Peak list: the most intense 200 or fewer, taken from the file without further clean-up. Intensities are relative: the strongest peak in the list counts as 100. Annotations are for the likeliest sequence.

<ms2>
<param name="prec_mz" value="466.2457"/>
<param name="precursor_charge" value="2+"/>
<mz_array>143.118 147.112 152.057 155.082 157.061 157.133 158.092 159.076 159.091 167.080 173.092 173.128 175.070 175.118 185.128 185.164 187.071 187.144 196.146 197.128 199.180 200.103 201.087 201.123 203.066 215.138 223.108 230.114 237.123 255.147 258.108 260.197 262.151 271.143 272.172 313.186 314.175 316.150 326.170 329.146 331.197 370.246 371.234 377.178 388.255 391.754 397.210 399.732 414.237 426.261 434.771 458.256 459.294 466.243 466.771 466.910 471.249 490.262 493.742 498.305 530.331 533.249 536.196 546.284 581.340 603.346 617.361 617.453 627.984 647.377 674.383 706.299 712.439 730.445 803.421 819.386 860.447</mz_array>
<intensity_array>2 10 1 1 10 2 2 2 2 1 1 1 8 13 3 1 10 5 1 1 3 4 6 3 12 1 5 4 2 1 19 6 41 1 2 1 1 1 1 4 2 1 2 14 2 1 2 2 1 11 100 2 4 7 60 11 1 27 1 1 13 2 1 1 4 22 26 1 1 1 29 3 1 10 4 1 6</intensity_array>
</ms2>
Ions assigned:
ion	m/z
y1-NH3	158.092
y1	175.118
a3	230.114
y4-NH3++	237.123
b3	258.108
y2	262.151
int IN(deam)S	316.150
b4	329.146
y3	377.178
p++	466.243
y4	490.262
y5	603.346
y6	674.383
y7	803.421
y8	860.447
Candidate: AGEALIN(deam)SR - almost certain
Modifications: deamidation on N7; Organism: Caenorhabditis elegans; Precursor neutral mass: 930.477 Da; Order taken from the database: none

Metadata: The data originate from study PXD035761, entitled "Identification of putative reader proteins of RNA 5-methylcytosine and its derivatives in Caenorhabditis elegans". The sample derives from Caenorhabditis elegans. The sample: material: whole worm lysate, RNA bait pulldown; time: gravid adult; medium: NGM plates with E. coli HB101. The enzyme used for digestion was trypsin. The mass spectrometer used for acquisition was Q Exactive. These are deconvoluted peaks, so an ion of higher charge, the precursor included, can appear at its 1+ m/z.